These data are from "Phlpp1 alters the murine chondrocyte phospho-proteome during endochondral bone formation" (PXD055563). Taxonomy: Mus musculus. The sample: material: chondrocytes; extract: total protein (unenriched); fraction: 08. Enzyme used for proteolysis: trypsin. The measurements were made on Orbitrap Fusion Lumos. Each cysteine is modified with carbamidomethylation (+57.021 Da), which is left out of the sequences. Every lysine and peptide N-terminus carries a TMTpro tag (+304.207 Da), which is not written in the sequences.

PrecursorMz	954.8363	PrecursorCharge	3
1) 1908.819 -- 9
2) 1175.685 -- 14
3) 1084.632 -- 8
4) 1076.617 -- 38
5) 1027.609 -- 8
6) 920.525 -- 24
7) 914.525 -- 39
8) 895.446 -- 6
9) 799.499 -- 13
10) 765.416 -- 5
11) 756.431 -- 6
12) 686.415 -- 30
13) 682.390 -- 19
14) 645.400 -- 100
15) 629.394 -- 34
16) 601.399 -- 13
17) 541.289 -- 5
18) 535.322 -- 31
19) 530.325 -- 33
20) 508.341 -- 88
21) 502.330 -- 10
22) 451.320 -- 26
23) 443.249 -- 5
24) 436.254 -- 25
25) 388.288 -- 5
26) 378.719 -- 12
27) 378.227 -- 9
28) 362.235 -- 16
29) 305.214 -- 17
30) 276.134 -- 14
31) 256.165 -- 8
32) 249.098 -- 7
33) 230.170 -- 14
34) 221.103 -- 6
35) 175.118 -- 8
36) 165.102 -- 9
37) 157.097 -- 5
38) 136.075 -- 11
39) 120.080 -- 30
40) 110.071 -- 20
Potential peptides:
1. MAIGIDLGTTYSCVGVFQHGK	highly likely, 90%
PTMs: only the fixed ones
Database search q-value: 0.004
Precursor neutral mass: 2861.487 Da
Peptide ends: one end was not made by the enzyme
Peak labels: 110.071 -> imm. H; 120.080 -> imm. F; 136.075 -> imm. Y; 157.097 -> VG internal; 256.165 -> VGV internal; 276.134 -> FQ internal; 305.214 -> cleaved tag; 378.719 -> y4-NH3²⁺; 436.254 -> b1; 451.320 -> y1; 508.341 -> y2; 645.400 -> y3; 756.431 -> y4-NH3; 920.525 -> y5; 1076.617 -> y7; 1175.685 -> y8